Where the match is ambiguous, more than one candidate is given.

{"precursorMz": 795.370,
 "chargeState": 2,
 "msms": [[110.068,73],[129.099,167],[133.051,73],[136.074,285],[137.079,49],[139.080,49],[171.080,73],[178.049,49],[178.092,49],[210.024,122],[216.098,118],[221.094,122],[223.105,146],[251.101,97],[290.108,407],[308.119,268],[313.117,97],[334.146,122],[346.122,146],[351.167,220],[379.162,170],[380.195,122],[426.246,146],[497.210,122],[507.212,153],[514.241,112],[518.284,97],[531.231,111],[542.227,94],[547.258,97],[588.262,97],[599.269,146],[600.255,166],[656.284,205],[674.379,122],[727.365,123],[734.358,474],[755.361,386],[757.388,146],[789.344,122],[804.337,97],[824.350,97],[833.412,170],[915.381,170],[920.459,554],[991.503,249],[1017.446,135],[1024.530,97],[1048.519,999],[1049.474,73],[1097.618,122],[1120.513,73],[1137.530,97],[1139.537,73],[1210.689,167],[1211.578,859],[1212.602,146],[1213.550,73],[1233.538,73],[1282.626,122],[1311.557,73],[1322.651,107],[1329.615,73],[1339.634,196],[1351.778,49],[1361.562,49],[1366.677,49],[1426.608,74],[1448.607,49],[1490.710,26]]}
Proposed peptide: YSGAYGASVSEEELK
Probability: 0.99
Modifications: none; Elemental formula: C69H104N16O27; Calculated monoisotopic mass: 1588.7257 Da; Explained intensity: 51%; Bonds covered: 9 of 14; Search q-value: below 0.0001
Assigned peaks:
1048.519,y10
1211.578,y11
920.459,y8
734.358,y6
290.108,b3-H2O
136.074,Y immonium
308.119,b3
991.503,y9
351.167,a4
1339.634,y13
379.162,b4
833.412,y7
223.105,a2
221.094,internal YG
1282.626,y12
216.098,internal SGA
251.101,b2
518.284,y4
542.227,b5

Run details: Source species: Sus scrofa domesticus. Experimental condition: material: spermatozoa. The sample was digested using trypsin. The data come from TripleTOF 5600.